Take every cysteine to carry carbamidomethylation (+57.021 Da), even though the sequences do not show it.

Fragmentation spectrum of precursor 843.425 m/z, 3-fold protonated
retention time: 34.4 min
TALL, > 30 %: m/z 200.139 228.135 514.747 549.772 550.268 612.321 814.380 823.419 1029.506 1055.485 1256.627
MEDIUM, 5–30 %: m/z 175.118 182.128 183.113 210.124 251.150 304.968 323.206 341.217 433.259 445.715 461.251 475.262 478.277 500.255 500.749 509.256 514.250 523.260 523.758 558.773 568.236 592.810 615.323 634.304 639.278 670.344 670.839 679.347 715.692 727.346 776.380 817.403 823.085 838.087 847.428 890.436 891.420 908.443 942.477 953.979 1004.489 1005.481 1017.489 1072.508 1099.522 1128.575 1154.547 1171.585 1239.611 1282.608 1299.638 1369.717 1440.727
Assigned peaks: y1 at 175.12, a2 at 200.14, b2-H2O at 210.12, b2 at 228.14, internal-LH at 251.15, b3-H2O at 323.21, b3 at 341.22, b8-H2O 2+ at 445.72, b4-NH3 at 461.25, y4 at 475.26, b4 at 478.28, b9-H2O 2+ at 514.25, b9-NH3 2+ at 514.75, b9 2+ at 523.26, b10-H2O 2+ at 549.77, b10-NH3 2+ at 550.27, b10 2+ at 558.77, y5 at 612.32, b11 2+ at 615.32, b12-H2O 2+ at 670.34, b12-NH3 2+ at 670.84, b12 2+ at 679.35, y6 at 727.35, b7-NH3 at 776.38, y7 at 814.38, b8-H2O at 890.44, b8-NH3 at 891.42, b8 at 908.44, y18-NH3 2+ at 1017.49, y9-NH3 at 1055.49, y9 at 1072.51, b10-NH3 at 1099.52, y10-NH3 at 1154.55, y10 at 1171.59, y11-NH3 at 1282.61, y11 at 1299.64
Peptide matches:
1. QVLHTVDDHAIQVSK(+43.01)SDHSNVR: leaning

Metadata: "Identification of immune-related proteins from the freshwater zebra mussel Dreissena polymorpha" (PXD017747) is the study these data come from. The sample material stems from Dreissena polymorpha. Protease for the digest: trypsin. MS instrument: Q Exactive HF.